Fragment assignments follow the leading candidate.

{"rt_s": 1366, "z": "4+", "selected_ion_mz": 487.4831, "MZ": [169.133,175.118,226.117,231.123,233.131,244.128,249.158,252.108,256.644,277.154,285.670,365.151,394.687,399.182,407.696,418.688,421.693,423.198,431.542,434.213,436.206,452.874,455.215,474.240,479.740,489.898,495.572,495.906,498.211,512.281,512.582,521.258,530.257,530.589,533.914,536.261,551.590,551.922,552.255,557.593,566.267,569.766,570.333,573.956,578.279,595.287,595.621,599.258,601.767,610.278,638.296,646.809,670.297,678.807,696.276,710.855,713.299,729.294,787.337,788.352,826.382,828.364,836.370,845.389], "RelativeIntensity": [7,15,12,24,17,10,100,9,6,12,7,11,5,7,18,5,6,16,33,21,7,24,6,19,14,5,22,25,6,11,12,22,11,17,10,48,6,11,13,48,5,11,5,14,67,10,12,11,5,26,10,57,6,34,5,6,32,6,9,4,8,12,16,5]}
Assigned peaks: none made
Top candidate: no reliable match
Observed mass: 1945.903 Da

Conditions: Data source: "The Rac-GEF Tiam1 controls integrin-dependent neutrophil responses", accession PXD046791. The sample was obtained from Mus musculus. Sample details: material: neutrophils; treatment: fMLP; bait GST-Rac1-G15A; extract: GST-Rac1-G15A pull-down, high-pH reversed-phase fractions. For digestion, trypsin was used. The spectra come from Orbitrap Fusion Lumos, and fragmentation was by HCD.